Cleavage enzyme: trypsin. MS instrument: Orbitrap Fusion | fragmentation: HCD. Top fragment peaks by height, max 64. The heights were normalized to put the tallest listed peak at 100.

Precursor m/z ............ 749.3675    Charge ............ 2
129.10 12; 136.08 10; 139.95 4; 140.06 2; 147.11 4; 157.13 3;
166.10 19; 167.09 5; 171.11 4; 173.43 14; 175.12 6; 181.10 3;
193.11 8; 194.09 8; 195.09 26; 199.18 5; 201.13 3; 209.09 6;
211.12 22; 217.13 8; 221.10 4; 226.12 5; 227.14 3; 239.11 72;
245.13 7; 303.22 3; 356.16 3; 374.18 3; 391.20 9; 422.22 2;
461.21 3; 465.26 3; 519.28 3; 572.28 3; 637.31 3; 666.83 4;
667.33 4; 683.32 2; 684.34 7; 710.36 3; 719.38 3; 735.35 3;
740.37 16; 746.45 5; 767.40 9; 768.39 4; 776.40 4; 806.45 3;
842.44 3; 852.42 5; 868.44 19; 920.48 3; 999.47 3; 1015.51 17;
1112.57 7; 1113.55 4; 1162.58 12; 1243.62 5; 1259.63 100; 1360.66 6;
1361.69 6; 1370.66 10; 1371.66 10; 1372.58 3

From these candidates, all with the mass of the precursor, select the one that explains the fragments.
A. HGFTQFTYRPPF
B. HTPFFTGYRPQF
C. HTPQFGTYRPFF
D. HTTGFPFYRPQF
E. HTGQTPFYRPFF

Best fit: B

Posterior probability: 99%
Peak assignments: y3 (391.20) | y5 (710.36) | y6 (767.40) | y7 (868.44) | y8 (1015.51) | y9 (1162.58) | y10 (1259.63) | y11 (1360.66) | b2 (239.11) | b11^2+ (666.83) | y3-17 (374.18) | b2-18 (221.10) | a2 (211.12) | precursor-18^2+ (740.37) | internal PF-28 (217.13) | internal PQ (226.12) | internal PF (245.13) | Imm-Y (136.08) | b11^2+ isotope (667.33)